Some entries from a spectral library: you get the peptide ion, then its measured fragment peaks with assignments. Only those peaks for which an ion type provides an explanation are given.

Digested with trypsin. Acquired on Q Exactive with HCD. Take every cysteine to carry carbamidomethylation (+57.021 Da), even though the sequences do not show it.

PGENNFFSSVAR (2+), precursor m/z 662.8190
112.087[82] Imm-R-NH3; 120.081[280] Imm-F; 127.087[173] a2; 155.081[416] b2; 158.093[181] y1-NH3; 175.118[789] y1; 240.134[100] int SVA-H2O; 246.157[141] y2; 256.130[76] a3; 258.146[203] int SVA;
284.123[277] b3; 301.114[64] int GEN; 345.224[99] y3; 398.168[221] b4; 432.256[1000] y4; 495.187[166] b5-NH3; 519.287[550] y5; 666.354[740] y6; 813.427[419] y7; 927.461[247] y8;
1041.508[276] y9; 1210.559[83] y11-NH3; 1227.566[381] y11
Certainty: 99%

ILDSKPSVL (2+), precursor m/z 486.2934
132.102[194] y1; 199.180[1000] a2; 213.159[49] y2-H2O; 227.175[238] b2; 231.170[91] y2; 266.150[148] int PSV-H2O; 284.160[168] int PSV; 313.150[96] int DSK-H2O; 318.201[40] y3; 331.161[55] int DSK;
397.241[54] y4-H2O; 412.254[47] int KPSV; 415.255[644] y4; 543.349[97] y5; 630.376[152] y6; 727.399[84] y7-H2O; 745.409[326] y7; 858.487[131] y8
Certainty: 99%